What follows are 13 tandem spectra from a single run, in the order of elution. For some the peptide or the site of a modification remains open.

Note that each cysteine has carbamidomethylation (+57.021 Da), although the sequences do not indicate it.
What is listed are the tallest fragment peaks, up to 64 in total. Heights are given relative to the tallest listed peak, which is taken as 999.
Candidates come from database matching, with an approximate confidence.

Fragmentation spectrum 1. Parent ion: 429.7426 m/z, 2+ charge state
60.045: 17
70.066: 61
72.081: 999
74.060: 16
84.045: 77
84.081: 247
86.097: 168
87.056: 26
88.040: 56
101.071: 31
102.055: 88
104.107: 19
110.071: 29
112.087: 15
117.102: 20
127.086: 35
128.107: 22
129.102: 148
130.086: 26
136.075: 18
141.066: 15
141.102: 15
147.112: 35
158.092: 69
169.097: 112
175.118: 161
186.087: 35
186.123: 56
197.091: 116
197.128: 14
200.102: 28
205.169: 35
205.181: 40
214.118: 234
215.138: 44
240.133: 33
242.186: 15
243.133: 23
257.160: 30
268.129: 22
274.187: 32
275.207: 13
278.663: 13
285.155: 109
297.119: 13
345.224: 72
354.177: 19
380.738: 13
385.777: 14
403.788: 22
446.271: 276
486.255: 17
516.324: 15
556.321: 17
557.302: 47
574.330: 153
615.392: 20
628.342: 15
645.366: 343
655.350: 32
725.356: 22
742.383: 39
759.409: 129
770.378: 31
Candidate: VNAQTAVR
P(correct): 99%
Alternatives: none in contention
Annotated peaks:
72.081	imm(V)
74.060	imm(T)
84.045	imm(Q-17)
87.056	imm(N)
101.071	imm(Q)
112.087	imm(R-17)
158.092	y1-17
175.118	y1
186.087	int(NA)
186.123	a2
197.091	b2-17
200.102	int(AQ)
214.118	b2
257.160	a3
268.129	b3-17
274.187	y2
278.663	y5-18^2
285.155	b3
345.224	y3
446.271	y4
556.321	y5-18
557.302	y5-17
574.330	y5
628.342	y6-17
645.366	y6
742.383	y7-17
759.409	y7

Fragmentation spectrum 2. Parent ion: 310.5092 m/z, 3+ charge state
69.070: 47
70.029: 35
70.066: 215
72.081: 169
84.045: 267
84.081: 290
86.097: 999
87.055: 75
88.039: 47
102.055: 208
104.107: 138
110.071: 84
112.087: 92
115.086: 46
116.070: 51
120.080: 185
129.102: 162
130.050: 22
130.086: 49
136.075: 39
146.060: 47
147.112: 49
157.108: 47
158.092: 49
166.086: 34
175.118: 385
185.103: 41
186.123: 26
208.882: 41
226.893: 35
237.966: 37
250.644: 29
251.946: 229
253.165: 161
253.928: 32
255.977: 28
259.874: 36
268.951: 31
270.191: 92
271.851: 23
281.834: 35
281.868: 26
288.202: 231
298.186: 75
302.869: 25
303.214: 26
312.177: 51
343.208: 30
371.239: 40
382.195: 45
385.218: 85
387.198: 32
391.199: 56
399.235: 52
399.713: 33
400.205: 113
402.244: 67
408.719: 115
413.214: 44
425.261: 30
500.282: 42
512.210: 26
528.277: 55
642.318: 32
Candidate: LREENIR
P(correct): 95%
Alternatives: none in contention
Annotated peaks:
84.045	imm(E-18)
86.097	imm(L/I)
87.055	imm(N)
102.055	imm(E)
112.087	imm(R-17)
157.108	y1-18
158.092	y1-17
175.118	y1
253.165	b2-17
270.191	b2
288.202	y2
371.239	a3
385.218	y3-17
399.235	b3
399.713	y6-18^2
400.205	y6-17^2
402.244	y3
408.719	y6^2
500.282	a4
528.277	b4
642.318	b5

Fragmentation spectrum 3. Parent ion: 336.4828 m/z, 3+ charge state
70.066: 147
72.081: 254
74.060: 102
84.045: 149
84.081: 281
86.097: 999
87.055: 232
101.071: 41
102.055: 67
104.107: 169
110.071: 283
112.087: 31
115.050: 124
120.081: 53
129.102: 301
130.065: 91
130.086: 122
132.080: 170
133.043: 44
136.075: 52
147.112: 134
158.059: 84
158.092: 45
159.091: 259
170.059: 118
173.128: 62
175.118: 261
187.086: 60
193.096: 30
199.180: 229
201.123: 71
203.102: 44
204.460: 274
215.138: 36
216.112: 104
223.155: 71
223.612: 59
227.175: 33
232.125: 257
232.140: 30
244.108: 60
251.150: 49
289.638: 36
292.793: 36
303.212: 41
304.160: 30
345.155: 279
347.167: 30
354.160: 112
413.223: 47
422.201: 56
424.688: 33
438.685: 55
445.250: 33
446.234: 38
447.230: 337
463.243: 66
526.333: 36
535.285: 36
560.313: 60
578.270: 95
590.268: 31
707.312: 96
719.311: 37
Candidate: GGWEDCKR
P(correct): 99%
Alternatives: none in contention
Annotated peaks:
84.045	imm(E-18)
84.081	imm(K-17)
87.055	a2
102.055	imm(E)
112.087	imm(R-17)
115.050	b2
133.043	imm(C(cam))
158.092	y1-17
159.091	imm(W)
175.118	y1
223.612	y3-17^2
232.125	y3^2
289.638	y4^2
303.212	y2
345.155	y5-18^2
354.160	y5^2
438.685	y6-17^2
463.243	y3
578.270	y4
707.312	y5

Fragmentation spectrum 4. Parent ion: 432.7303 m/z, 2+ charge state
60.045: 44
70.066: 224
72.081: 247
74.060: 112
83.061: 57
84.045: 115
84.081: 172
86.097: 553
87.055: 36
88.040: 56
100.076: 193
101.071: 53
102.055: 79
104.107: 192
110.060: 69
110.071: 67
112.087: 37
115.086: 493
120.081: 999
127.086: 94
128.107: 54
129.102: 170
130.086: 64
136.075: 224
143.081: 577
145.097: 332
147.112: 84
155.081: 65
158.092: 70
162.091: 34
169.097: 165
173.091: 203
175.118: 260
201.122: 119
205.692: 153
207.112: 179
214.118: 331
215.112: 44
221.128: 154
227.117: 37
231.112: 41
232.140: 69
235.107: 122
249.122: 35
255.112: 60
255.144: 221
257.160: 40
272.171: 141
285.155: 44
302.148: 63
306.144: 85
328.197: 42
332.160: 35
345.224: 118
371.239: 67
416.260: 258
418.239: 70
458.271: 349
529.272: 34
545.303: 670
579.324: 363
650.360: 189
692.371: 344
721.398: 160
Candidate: ATFSSVPR
P(correct): 99%
Alternatives: none in contention
Annotated peaks:
60.045	imm(S)
70.066	imm(P)
72.081	imm(V)
74.060	imm(T)
112.087	imm(R-17)
120.081	imm(F)
145.097	a2
155.081	b2-18
158.092	y1-17
173.091	b2
175.118	y1
207.112	int(FS-28)
221.128	y4-17^2
231.112	int(TF-18)
235.107	int(FS)
249.122	int(TF)
255.144	y2-17
272.171	y2
302.148	b3-18
371.239	y3
458.271	y4
545.303	y5
692.371	y6
Probable co-eluting peptide: AAAAYALGR (2+), giving b2 143.081, b3 214.118, y2 232.140, b4 285.155, y3 345.224, y4 416.260, y5 579.324, y6 650.360, y7 721.398

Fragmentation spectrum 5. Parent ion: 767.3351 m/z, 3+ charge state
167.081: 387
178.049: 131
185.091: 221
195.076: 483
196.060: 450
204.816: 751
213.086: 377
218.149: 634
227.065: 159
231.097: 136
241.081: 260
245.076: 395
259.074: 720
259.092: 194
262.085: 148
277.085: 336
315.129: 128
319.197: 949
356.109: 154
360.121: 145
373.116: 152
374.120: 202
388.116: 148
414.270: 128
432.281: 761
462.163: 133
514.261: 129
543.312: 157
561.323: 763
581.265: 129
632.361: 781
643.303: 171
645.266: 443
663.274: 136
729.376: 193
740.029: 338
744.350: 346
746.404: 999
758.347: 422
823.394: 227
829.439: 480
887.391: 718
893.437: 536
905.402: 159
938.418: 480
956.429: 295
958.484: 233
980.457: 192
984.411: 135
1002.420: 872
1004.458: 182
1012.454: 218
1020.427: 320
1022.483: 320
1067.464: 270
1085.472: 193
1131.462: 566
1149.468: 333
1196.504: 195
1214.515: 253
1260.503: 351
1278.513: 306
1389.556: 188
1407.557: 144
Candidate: EM(+15.99)TERLEDEEEM(+15.99)NAELTAK
P(correct): 99%
Alternatives: none in contention
Annotated peaks:
213.086	b2-64
218.149	y2
227.065	int(ED-18)
231.097	int(TE)
241.081	int(EE-18)
245.076	int(ED)
259.074	b2-18
259.092	int(EE)
262.085	int(M(+15.99)N)
277.085	b2
315.129	int(NAE)
319.197	y3
356.109	int(EDE-18)
360.121	b3-18
374.120	int(EDE)
414.270	y4-18
432.281	y4
462.163	int(EM(+15.99)NA)
514.261	int(RLED)
543.312	y5-18
561.323	y5
632.361	y6
645.266	b5-18
663.274	b5
729.376	y7-17
746.404	y7
758.347	b6-18
829.439	y8-64
887.391	b7-18
893.437	y8
905.402	b7
956.429	b8-64
958.484	y9-64
980.457	y17-64^2
1002.420	b8-18
1012.454	y17^2
1020.427	b8
1022.483	y9
1085.472	b9-64
1131.462	b9-18
1149.468	b9
1214.515	b10-64
1260.503	b10-18
1278.513	b10
1389.556	b11-18
1407.557	b11

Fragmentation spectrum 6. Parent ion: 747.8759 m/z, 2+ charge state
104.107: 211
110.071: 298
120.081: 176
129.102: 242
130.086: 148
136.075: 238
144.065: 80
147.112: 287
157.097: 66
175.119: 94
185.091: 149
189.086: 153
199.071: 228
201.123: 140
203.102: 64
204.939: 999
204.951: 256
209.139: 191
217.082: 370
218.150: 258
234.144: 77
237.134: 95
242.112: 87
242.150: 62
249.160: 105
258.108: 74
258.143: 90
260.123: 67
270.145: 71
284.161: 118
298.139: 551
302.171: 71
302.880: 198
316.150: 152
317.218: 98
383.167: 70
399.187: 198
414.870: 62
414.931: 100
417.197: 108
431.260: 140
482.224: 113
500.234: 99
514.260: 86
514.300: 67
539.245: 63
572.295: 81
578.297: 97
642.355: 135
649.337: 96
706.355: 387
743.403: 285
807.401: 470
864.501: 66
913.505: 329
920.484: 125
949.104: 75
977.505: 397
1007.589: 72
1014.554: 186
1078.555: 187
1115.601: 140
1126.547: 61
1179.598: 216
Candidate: DTVTTGLTGAM(+15.99)NVAK
P(correct): 99%
Alternatives: none in contention
Annotated peaks:
129.102	y1-18
130.086	y1-17
147.112	y1
185.091	int(TT-18)
189.086	a2
199.071	b2-18
201.123	y2-17
203.102	int(TT)
217.082	b2
218.150	y2
242.112	int(TTG-18)
260.123	int(TTG)
284.161	int(TVT-18)
298.139	b3-18
302.171	int(TVT)
316.150	b3
317.218	y3
399.187	b4-18
417.197	b4
431.260	y4
500.234	b5-18
514.300	y5-64
578.297	y5
642.355	y7-64
649.337	y6
706.355	y7
743.403	y8-64
807.401	y8
913.505	y10-64
920.484	y9
977.505	y10
1014.554	y11-64
1078.555	y11
1115.601	y12-64
1179.598	y12

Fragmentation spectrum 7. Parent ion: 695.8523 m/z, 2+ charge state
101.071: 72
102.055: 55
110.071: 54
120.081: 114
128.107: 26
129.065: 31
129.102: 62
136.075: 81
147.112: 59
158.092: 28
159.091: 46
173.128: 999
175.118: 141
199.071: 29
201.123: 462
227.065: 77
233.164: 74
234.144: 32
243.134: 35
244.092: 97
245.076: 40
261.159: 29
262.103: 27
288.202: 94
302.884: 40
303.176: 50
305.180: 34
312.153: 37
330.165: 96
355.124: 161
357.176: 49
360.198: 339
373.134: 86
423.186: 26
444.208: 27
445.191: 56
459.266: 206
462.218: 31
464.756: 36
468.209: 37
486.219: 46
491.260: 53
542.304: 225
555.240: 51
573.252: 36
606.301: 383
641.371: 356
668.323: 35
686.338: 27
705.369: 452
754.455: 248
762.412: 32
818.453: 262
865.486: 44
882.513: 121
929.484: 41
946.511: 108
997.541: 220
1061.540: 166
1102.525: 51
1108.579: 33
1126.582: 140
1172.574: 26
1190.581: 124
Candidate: SLEDQLVM(+15.99)VGQR
P(correct): 99%
Alternatives: none in contention
Annotated peaks:
101.071	imm(Q)
102.055	imm(E)
158.092	y1-17
173.128	a2
175.118	y1
201.123	b2
227.065	int(ED-18)
243.134	int(LE)
244.092	int(DQ)
245.076	int(ED)
303.176	y2
312.153	b3-18
330.165	b3
355.124	int(EDQ-18)
357.176	int(DQL)
360.198	y3
373.134	int(EDQ)
445.191	b4
459.266	y4
486.219	int(LEDQ)
542.304	y5-64
555.240	b5-18
573.252	b5
606.301	y5
641.371	y6-64
668.323	b6-18
686.338	b6
705.369	y6
754.455	y7-64
818.453	y7
882.513	y8-64
929.484	y8-17
946.511	y8
997.541	y9-64
1061.540	y9
1126.582	y10-64
1172.574	y10-18
1190.581	y10

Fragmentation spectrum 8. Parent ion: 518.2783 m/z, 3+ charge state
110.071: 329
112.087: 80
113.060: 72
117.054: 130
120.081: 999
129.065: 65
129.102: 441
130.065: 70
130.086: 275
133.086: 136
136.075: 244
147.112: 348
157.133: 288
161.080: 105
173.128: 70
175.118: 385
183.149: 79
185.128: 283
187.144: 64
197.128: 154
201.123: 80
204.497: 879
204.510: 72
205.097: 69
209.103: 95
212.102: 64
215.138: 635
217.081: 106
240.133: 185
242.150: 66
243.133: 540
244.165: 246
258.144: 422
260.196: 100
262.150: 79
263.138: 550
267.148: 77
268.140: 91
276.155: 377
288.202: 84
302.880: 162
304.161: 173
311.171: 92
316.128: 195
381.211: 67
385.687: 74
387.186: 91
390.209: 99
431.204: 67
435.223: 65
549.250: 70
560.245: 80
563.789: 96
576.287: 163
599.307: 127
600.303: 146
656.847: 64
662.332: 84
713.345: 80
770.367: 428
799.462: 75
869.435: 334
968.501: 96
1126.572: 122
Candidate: LEIAGTVVGHWAGSR
P(correct): 99%
Alternatives: none in contention
Annotated peaks:
110.071	imm(H)
112.087	imm(R-17)
175.118	y1
215.138	a2
240.133	int(GTV-18)
242.150	int(IAG)
243.133	b2
258.144	int(GTV)
262.150	y2
385.687	y7^2
390.209	y4
435.223	y8^2
563.789	y11^2
576.287	y5
599.307	y12^2
713.345	y6
770.367	y7
869.435	y8
968.501	y9
1126.572	y11

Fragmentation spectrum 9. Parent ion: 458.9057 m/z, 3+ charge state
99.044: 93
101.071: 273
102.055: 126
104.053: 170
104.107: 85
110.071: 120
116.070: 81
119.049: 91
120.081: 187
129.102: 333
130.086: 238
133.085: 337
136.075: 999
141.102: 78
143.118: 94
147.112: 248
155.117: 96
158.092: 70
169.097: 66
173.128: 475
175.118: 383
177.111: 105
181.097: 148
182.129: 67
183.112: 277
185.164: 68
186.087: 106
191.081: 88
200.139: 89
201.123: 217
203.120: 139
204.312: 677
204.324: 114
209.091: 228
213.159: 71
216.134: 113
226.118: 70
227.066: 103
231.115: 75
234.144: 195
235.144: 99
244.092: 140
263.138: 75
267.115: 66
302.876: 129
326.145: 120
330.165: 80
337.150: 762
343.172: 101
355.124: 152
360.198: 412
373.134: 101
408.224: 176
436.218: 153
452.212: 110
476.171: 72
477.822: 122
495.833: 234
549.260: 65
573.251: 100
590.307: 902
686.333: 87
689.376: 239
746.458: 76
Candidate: SLEDQLVMVGQR
P(correct): 99%
Alternatives: none in contention
Annotated peaks:
101.071	imm(Q)
102.055	imm(E)
104.053	imm(M)
158.092	y1-17
173.128	a2
175.118	y1
183.112	b2-18
201.123	b2
330.165	b3
343.172	y3-17
355.124	int(EDQ-18)
360.198	y3
373.134	int(EDQ)
573.251	b5
590.307	y5
686.333	b6
689.376	y6

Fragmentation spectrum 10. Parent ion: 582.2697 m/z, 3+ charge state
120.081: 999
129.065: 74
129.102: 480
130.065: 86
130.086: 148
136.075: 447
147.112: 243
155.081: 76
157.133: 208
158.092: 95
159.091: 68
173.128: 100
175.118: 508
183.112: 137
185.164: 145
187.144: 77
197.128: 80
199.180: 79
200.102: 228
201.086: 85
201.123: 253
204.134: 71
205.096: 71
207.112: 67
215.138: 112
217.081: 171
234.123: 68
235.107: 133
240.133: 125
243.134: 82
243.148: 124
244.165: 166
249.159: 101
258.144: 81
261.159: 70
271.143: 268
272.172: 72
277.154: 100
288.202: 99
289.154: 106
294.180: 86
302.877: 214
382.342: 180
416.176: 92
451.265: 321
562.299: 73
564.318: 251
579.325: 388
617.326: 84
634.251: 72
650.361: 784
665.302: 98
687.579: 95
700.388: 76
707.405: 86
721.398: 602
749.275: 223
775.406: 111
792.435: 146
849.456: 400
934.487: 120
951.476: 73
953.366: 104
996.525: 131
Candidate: TDAQM(+15.99)ADFGAAAQYLR
P(correct): 99%
Alternatives: none in contention
Annotated peaks:
120.081	imm(F)
129.065	int(GA)
136.075	imm(Y)
158.092	y1-17
175.118	y1
200.102	int(AQ)
205.096	int(FG)
217.081	b2
249.159	int(YL-28)
277.154	int(YL)
288.202	y2
416.176	b4
451.265	y3
562.299	y4-17
579.325	y4
634.251	b6
650.361	y5
721.398	y6
749.275	b7
775.406	y7-17
792.435	y7
849.456	y8
953.366	b9
996.525	y9

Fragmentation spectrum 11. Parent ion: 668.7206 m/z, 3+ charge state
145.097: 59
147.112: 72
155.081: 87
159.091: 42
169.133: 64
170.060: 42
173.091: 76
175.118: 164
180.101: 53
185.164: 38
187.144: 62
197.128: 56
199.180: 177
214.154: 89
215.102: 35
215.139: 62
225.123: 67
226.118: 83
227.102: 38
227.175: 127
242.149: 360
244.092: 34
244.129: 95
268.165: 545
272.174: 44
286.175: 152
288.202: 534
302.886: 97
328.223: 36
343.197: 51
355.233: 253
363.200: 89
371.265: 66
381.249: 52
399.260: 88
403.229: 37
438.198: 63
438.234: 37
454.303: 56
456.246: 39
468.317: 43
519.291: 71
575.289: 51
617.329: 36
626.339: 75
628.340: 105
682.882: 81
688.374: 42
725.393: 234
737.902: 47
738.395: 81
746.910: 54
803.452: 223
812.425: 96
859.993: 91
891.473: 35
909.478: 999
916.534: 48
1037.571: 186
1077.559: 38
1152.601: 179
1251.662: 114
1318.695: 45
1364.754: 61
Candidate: ATLILQIVDKPSPPQDIR
P(correct): 99%
Alternatives: none in contention
Annotated peaks:
145.097	a2
155.081	b2-18
173.091	b2
175.118	y1
187.144	int(TL-28)
197.128	int(TL-18)
199.180	int(LI-28)
214.154	int(LQ-28)
215.102	int(VD)
215.139	int(TL)
226.118	int(PQ)
227.175	int(LI)
242.149	int(LQ)
244.092	int(QD)
244.129	int(DK)
268.165	b3-18
286.175	b3
288.202	y2
328.223	int(TLI)
343.197	int(VDK)
355.233	int(ILQ)
363.200	y6^2
371.265	a4
381.249	b4-18
399.260	b4
403.229	y3
438.198	int(PPQD)
454.303	int(LQIV)
456.246	int(QIVD)
468.317	int(LILQ)
519.291	y9^2
617.329	y11-18^2
626.339	y11^2
628.340	y5
682.882	y12^2
725.393	y6
737.902	y13-18^2
738.395	y13-17^2
746.910	y13^2
803.452	y14^2
812.425	y7
859.993	y15^2
891.473	y8-18
909.478	y8
916.534	y16^2
1037.571	y9
1152.601	y10
1251.662	y11
1364.754	y12

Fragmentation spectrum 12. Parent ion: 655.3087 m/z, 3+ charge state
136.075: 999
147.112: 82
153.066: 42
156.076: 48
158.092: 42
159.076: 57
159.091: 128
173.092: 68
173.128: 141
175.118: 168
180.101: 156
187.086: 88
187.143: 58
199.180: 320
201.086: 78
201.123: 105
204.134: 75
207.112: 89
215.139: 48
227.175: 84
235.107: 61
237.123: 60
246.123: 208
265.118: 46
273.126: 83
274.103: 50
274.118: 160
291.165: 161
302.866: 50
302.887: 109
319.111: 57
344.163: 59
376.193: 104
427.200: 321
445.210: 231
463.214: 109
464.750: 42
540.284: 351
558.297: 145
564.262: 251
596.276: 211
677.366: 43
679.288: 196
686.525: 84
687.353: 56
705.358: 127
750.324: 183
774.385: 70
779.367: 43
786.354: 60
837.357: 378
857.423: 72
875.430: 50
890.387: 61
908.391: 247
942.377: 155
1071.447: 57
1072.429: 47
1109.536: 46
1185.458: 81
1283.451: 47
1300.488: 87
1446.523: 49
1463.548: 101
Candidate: unassigned

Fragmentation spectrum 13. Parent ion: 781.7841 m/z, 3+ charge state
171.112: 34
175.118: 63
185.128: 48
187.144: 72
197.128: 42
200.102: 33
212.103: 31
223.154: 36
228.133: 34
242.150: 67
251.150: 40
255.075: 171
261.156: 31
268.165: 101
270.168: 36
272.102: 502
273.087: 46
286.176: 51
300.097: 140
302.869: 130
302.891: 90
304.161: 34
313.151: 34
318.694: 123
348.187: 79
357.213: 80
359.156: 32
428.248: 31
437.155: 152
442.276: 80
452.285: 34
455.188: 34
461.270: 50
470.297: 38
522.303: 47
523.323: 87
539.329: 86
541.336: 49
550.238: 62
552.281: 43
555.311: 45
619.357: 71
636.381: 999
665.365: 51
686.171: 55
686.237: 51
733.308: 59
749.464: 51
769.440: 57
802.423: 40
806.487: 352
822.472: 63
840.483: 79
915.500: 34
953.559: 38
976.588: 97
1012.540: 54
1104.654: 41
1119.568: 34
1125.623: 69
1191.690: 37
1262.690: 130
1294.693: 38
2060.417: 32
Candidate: LATLAALDALAQSQGLGLPPPAVR
P(correct): 99%
Alternatives: none in contention
Annotated peaks:
171.112	int(GL)
175.118	y1
185.128	b2
200.102	int(AQ)
228.133	int(GLG)
268.165	b3-18
270.168	y5^2
286.176	b3
318.694	y6^2
357.213	int(ATLA)
442.276	y4
452.285	b5-18
470.297	b5
522.303	y5-17
523.323	b6-18
539.329	y5
541.336	b6
619.357	y6-17
636.381	y6
749.464	y7
769.440	b8
806.487	y8
822.472	b9-18
840.483	b9
953.559	b10
976.588	y10
1104.654	y11
1191.690	y12

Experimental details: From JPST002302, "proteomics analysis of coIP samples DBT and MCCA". The analysed material came from Mus musculus. Heart lysates in RIPA buffer immunoprecipitated with anti-DBT, anti-MCCA or IgG on protein G beads; tryptic peptides analysed label-free by nanoLC C18 on Q Exactive HF, positive ESI, data-dependent acquisition. Conditions of this sample: treatment: anti-MCCA antibody pull-down. Proteins were digested with trypsin. Which fragmentation method? HCD.